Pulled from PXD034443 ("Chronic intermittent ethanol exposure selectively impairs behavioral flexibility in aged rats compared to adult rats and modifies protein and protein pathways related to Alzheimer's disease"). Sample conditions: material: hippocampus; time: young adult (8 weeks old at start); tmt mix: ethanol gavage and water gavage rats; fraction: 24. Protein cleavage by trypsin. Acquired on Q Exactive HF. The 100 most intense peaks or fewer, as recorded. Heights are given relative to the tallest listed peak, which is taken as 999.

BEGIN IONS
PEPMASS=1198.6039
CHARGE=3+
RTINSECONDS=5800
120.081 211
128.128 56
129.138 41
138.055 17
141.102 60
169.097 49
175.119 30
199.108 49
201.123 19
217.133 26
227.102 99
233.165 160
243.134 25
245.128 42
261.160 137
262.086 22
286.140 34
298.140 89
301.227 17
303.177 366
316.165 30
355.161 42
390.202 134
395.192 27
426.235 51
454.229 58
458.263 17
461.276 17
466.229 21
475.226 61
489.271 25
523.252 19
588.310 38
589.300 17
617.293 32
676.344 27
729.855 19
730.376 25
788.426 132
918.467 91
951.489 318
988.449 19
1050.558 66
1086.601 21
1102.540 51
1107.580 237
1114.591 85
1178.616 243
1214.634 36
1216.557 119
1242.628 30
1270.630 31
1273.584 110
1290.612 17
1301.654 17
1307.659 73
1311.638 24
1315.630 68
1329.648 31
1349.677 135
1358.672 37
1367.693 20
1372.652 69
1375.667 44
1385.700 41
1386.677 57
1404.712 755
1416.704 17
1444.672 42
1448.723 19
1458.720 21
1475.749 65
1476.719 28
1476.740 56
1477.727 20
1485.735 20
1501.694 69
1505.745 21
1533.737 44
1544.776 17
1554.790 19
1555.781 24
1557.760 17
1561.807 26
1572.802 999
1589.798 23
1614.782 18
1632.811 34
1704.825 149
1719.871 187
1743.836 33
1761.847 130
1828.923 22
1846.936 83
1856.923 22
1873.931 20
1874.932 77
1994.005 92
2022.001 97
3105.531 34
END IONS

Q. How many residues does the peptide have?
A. A total of 33 residues.

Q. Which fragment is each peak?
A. 175.119 y1 +R; 303.177 y2 +Q; 475.226 y4 +GD; 588.310 y5 +L; 788.426 y7 +LS; 951.489 y8 +Y; 1050.558 y9 +V; 1107.580 y10 +G; 1178.616 y11 +A; 1307.659 y12 +E; 1404.712 y13 +P; 1475.749 y14 +A; 1572.802 y15 +P; 1719.871 y16 +F; 3105.531 y29; 261.160 b2 +FL; 390.202 b3 +E; 489.271 b4 +V; 918.467 b8; 1114.591 b10 +PV; 1375.667 b12 +TC[+57.0215]; 1476.719 b13 +T; 1589.798 b14 +L; 1704.825 b15 +D; 1761.847 b16 +G; 1874.932 b17 +L; 2022.001 b18 +F; 1554.790 y15-H2O; 1555.781 y15-NH3; 729.855 b13-H2O^2; 1743.836 b16-H2O; 1856.923 b17-H2O; 233.165 a2; 461.276 a4; 1086.601 a10; 1448.723 a13; 1561.807 a14; 1846.936 a17; 1994.005 a18; 141.102 int(PA-CO); 169.097 int(PA); 199.108 int(PE-CO); 201.123 int(VT); 217.133 int(FP-CO); 227.102 int(PE); 243.134 int(LE); 245.128 int(FP); 262.086 int(TC[+57.0215]); 286.140 int(EVG); 298.140 int(APE); 316.165 int(FPA); 355.161 int(PEAG); 395.192 int(PAPE); 454.229 int(PEAGV); 466.229 int(PAPEA); 523.252 int(PAPEAG); 617.293 int(PEAGVY); 120.081 Imm-F; 128.128 reporter; 129.138 reporter; 1477.727 b13 isotope

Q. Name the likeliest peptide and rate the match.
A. FLEVGSERPVTC[+57.0215]TLDGLFPAPEAGVYLSLGDQR
Probability correct: 99%
Lower-ranked matches: none found

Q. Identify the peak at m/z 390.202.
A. m/z 390.202 is assigned as b3, that is, the first 3 residues (FLE), charge 1+.

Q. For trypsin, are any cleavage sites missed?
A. Zero.

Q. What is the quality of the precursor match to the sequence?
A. Expected m/z 1198.6030; deviation +0.7 ppm.